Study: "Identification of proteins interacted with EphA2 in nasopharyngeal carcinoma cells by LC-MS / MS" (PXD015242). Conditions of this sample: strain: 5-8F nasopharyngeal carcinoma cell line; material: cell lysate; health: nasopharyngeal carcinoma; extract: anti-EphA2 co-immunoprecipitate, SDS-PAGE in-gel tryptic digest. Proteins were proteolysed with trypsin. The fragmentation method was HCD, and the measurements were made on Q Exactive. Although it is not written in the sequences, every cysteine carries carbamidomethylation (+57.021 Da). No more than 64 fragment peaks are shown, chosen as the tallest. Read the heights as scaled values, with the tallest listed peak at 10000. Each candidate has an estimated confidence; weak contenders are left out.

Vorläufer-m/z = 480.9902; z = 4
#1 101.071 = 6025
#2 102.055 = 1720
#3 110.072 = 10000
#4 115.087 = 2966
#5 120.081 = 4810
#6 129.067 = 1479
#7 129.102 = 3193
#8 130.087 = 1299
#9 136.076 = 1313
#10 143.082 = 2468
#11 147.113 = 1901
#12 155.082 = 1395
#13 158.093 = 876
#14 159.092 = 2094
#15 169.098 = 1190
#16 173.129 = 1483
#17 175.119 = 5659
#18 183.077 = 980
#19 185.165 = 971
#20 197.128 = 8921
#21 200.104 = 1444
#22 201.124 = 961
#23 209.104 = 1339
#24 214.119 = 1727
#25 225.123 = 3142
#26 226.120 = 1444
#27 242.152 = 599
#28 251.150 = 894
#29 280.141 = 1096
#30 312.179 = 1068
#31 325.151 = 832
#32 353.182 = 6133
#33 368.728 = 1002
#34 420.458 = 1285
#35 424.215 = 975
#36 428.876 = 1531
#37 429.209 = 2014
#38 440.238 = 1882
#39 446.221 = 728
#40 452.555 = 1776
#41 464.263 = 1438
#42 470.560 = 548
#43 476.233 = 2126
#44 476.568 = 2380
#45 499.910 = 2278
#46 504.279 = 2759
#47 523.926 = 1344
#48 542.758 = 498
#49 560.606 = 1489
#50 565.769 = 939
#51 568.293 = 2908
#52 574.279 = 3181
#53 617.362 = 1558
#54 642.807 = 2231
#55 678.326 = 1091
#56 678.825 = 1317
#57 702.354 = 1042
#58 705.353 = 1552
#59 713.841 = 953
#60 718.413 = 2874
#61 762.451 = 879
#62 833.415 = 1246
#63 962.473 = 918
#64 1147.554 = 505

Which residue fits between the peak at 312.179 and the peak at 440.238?
Measured gap 128.059 versus residue mass 128.059: a match to glutamine (Q).

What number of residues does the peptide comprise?
Peptide length = 16 residues.

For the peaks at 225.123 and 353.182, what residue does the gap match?
The residue mass of glutamine (Q) is 128.059, which matches the gap of 128.059.

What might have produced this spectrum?
[Gln->pyro-Glu]-QLQAAAAHWQQHQQHR
Assignment confidence: 99%

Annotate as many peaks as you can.
immonium Q at 101.071; immonium H at 110.072; int. AA-CO at 115.087; int. AA at 143.082; y1-NH3 at 158.093; immonium W at 159.092; y1 at 175.119; a2 at 197.128; int. QA at 200.104; int. AH at 209.104; int. AAA at 214.119; b2 at 225.123; int. LQ at 242.152; int. AAH at 280.141; y2 at 312.179; b3 at 353.182; b4 at 424.215; y9+++ at 428.876; y9+++ M+1 at 429.209; y3 at 440.238; y10+++ at 452.555; y11+++ at 476.233; y11+++ M+1 at 476.568; y12+++ at 499.910; y8-NH3++ at 565.769; y4 at 568.293; y8++ at 574.279; y9++ at 642.807; y10++ at 678.326; y10++ M+1 at 678.825; y5 at 705.353; y11++ at 713.841; y6 at 833.415; y8 at 1147.554

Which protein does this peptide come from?
YLP motif-containing protein 1 (YLPM1, P49750), residues 382 to 397.